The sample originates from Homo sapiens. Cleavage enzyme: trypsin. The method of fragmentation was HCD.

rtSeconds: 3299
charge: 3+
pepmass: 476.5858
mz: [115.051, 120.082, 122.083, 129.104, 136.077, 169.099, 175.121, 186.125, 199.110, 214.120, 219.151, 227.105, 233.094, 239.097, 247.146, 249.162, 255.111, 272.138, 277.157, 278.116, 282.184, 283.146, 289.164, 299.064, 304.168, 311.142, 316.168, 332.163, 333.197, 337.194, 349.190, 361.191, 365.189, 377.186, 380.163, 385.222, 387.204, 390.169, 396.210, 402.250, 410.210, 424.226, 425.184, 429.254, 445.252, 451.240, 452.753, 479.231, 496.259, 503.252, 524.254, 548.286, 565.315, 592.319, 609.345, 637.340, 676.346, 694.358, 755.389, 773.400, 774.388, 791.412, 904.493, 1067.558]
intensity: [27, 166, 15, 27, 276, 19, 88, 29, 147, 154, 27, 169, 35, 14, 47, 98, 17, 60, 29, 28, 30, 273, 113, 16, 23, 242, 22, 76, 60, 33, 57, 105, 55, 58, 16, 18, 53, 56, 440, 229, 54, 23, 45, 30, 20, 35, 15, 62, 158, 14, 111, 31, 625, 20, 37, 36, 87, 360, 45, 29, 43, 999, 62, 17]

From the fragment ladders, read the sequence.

The precursor m/z of 476.5858 at charge 3+ translates to a neutral mass of 1426.736 Da.

y series | from C-terminus | start H2O + H+ (19.018):
y1 175.121: +156.103 = R
y2 289.164: +114.043 = N
y3 402.250: +113.086 = L/I
y4 565.315: +163.065 = Y
y5 694.358: +129.043 = E
y6 791.412: +97.054 = P
y7 904.493: +113.081 = L/I
y8 1067.558: +163.065 = Y
MH+ minus the last y ion: 360.18 = a gap (residues unknown)

The b series is read from the N-terminus and starts from a proton (1.007):
b 115.051: +114.044 = a mass that would fit N, or G + G
b 214.120: +99.069 = V
b 361.191: +147.071 = F
b 524.254: +163.063 = Y
b 637.340: +113.086 = L/I

These steps get as far as {114.044}VFYLPEYLNR, leaving the gaps open. Each L may be isoleucine.

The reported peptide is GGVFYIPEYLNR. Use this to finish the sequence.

GG weighs 114.043, for the gap of 114.044.
Total: 1426.725 Da calculated, 1426.736 Da from the precursor.

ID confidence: 0.99
Fragment matches:
mz,ion
175.121,y1
289.164,y2
402.250,y3
565.315,y4
694.358,y5
791.412,y6
396.210,y6^2
904.493,y7
452.753,y7^2
1067.558,y8
115.051,b2
214.120,b3
361.191,b4
524.254,b5
637.340,b6
272.138,y2-NH3
385.222,y3-NH3
548.286,y4-NH3
676.346,y5-H2O
773.400,y6-H2O
774.388,y6-NH3
387.204,y6-H2O^2
186.125,a3
333.197,a4
496.259,a5
609.345,a6
199.110,internal PE-CO
219.151,internal VF-CO
227.105,internal PE
247.146,internal VF
249.162,internal YI-CO
277.157,internal YI
283.146,internal FY-CO
304.168,internal GVF
311.142,internal FY
390.169,internal PEY
410.210,internal VFY
424.226,internal FYI
503.252,internal YIPE
120.082,immonium F
136.077,immonium Y